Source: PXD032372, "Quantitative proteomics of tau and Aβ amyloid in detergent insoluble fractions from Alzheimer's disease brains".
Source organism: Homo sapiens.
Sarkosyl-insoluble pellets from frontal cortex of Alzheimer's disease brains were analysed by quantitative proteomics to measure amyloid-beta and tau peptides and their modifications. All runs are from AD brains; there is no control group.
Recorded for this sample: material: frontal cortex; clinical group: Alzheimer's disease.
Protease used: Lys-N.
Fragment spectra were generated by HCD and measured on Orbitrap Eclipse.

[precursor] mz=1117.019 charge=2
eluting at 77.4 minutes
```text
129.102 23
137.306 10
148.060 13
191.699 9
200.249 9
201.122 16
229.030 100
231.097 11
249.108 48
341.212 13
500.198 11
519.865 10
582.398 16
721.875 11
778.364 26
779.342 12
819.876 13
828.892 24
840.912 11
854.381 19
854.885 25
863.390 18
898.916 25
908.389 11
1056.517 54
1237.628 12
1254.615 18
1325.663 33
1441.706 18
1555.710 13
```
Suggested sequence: KLGLGIDEDDPTADDTSAAVTE (prob. 90%)
Chemical formula: C92H149N23O41 | Theoretical neutral mass: 2232.0281 Da | Explained intensity: 55% | Bond coverage: 8 of 21 | Source protein: Heat shock protein HSP 90-alpha (HSP90AA1, P07900) | Position in protein: 693-714 | Residues the ladder does not order: K1-I6, D7-D10, P11-T12, S17-V20
Labelled peaks: y1 148.060 | int VT 201.122 | y2-H2O 231.097 | y2 249.108 | int PTADD 500.198 | b6 582.398 | b15²⁺ 778.364 | b16-H2O²⁺ 819.876 | b16²⁺ 828.892 | b17-H2O²⁺ 863.390 | b18-H2O²⁺ 898.916 | y9 908.389 | b10 1056.517 | b12 1254.615 | b13 1325.663 | b15 1555.710